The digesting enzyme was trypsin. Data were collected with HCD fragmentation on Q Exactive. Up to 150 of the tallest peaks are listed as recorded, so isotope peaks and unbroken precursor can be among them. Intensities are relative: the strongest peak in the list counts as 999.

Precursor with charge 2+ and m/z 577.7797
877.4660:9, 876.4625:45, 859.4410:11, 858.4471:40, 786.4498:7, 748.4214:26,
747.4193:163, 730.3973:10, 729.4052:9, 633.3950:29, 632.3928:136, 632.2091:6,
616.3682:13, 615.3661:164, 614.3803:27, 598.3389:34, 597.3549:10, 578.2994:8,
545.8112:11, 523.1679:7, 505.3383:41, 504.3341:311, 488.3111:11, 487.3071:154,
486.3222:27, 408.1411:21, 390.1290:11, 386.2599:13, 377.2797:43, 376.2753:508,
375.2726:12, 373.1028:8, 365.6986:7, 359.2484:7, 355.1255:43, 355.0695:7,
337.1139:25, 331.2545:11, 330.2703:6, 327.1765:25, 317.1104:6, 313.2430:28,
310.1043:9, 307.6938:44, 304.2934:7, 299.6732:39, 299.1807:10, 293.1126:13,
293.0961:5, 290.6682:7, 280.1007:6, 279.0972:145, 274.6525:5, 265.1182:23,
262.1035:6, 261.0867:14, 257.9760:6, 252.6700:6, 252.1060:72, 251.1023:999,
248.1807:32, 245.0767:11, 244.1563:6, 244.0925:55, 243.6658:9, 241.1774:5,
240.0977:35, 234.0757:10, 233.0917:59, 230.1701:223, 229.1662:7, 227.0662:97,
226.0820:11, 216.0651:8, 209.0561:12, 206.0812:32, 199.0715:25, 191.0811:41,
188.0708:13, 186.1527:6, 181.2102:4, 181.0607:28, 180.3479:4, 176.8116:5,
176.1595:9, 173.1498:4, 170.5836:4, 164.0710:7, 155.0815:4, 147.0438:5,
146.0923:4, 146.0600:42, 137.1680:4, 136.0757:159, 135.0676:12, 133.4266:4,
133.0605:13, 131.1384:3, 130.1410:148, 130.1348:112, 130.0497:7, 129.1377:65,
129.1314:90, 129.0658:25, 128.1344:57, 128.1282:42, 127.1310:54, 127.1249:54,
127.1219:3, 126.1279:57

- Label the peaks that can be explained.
  m/z 376.2753: y1
m/z 504.3341: y2
m/z 632.3928: y3
m/z 747.4193: y4
m/z 876.4625: y5
m/z 279.0972: b2
m/z 408.1411: b3
m/z 523.1679: b4
m/z 359.2484: y1-NH3
m/z 486.3222: y2-H2O
m/z 487.3071: y2-NH3
m/z 614.3803: y3-H2O
m/z 615.3661: y3-NH3
m/z 729.4052: y4-H2O
m/z 730.3973: y4-NH3
m/z 365.6986: y4-NH3++
m/z 858.4471: y5-H2O
m/z 261.0867: b2-H2O
m/z 390.1290: b3-H2O
m/z 251.1023: a2
m/z 227.0662: ED-H2O internal
m/z 244.0925: DQ internal
m/z 245.0767: ED internal
m/z 265.1182: YE-CO internal
m/z 293.1126: YE internal
m/z 136.0757: Y immonium
m/z 230.1701: whole tag
m/z 126.1279: tag reporter
m/z 127.1219: tag reporter
m/z 127.1249: tag reporter
m/z 127.1310: tag reporter
m/z 128.1282: tag reporter
m/z 128.1344: tag reporter
m/z 129.1314: tag reporter
m/z 129.1377: tag reporter
m/z 130.1348: tag reporter
m/z 130.1410: tag reporter
m/z 131.1384: tag reporter
m/z 252.1060: a2 isotope
m/z 280.1007: b2 isotope
m/z 377.2797: y1 isotope
m/z 488.3111: y2-NH3 isotope
m/z 505.3383: y2 isotope
m/z 616.3682: y3-NH3 isotope
m/z 633.3950: y3 isotope
m/z 748.4214: y4 isotope
m/z 877.4660: y5 isotope

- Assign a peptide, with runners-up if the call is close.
  DYEDQQK[+229.1629] (99%)

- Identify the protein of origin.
  Fibrinogen alpha chain (FGA, P02671), residues 196 to 202.

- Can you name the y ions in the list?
  y1, y2, y3, y4 and y5.